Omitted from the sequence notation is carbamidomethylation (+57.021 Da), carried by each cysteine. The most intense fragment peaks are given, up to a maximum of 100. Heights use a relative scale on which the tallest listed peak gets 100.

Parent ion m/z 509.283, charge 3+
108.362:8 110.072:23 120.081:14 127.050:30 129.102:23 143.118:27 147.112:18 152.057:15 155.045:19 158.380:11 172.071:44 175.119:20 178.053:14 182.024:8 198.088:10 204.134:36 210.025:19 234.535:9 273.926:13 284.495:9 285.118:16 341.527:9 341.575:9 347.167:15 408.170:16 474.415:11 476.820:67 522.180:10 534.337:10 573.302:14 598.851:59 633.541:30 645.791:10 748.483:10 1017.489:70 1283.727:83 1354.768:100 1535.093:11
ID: GNASEDARPIVLVGK 99%
Modifications: none | Formula: C65H112N20O22 | Monoisotopic mass: 1524.8260 Da | Backbone bonds with an ion: 6 of 14 | From protein: Cytosol aminopeptidase (pepA, P68768) | Location: 256-270
Labelled peaks: 129.102 y1-H2O, 147.112 y1, 155.045 b2-NH3, 172.071 b2, 204.134 y2, 476.820 y9^2+, 598.851 y11^2+, 1283.727 y12, 1354.768 y13

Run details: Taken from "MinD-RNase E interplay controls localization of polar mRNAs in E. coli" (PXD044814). In terms of species, the sample is from Escherichia coli. Minicells purified and lysed; anti-GFP pull-down of MS2-GFP-bound mRNA-protein complexes; on-bead trypsin digestion, C18 stage tips; nano-UPLC (Easy-nLC1000) 240-min gradient on Q Exactive Plus, HCD; MaxQuant/Perseus analysis. Sample details: strain: chi1488 (minicell-producing); material: minicells (cell poles); extract: anti-GFP pull-down of MS2-GFP-bound RNA, on-bead tryptic digest. The digest was prepared with trypsin. Note that the instrument was Q Exactive Plus. Where isotope peaks gave a fragment's charge, it was converted to its singly charged m/z.